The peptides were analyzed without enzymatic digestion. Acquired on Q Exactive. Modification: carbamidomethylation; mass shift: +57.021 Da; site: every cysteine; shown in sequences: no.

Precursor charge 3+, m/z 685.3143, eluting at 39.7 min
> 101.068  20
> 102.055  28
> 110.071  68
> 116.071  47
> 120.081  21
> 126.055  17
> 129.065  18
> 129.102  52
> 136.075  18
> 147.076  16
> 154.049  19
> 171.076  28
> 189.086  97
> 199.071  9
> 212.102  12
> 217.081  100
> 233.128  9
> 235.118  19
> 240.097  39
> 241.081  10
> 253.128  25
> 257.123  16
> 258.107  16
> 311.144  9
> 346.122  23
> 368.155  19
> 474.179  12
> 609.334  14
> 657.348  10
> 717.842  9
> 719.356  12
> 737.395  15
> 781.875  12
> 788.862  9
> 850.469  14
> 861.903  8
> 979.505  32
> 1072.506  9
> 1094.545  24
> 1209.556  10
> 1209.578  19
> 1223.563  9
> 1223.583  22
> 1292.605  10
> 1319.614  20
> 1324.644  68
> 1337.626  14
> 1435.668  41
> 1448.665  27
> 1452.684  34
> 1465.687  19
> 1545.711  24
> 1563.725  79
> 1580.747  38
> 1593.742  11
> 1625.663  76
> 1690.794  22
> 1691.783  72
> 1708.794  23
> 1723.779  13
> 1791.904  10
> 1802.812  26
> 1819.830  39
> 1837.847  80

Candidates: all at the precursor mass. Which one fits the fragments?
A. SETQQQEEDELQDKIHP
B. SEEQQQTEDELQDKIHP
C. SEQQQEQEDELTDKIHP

It's B: SEEQQQTEDELQDKIHP. Matched b and y ions stand at 10 for A, 16 for B and 6 for C.

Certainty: 99%
Peak labels:
116.071 → y1+
253.128 → y2+
609.334 → y5+
737.395 → y6+
850.469 → y7+
979.505 → y8+
1094.545 → y9+
1223.583 → y10+
1324.644 → y11+
1452.684 → y12+
1580.747 → y13+
1708.794 → y14+
1837.847 → y15+
217.081 → b2+
346.122 → b3+
474.179 → b4+
235.118 → y2-H2O+
1435.668 → y12-NH3+
717.842 → y12-H2O++
1563.725 → y13-NH3+
781.875 → y13-H2O++
1690.794 → y14-H2O+
1691.783 → y14-NH3+
1819.830 → y15-H2O+
199.071 → b2-H2O+
189.086 → a2+
240.097 → int(EQ-H2O)
257.123 → int(QQ)
258.107 → int(EQ)
102.055 → immonium E
110.071 → immonium H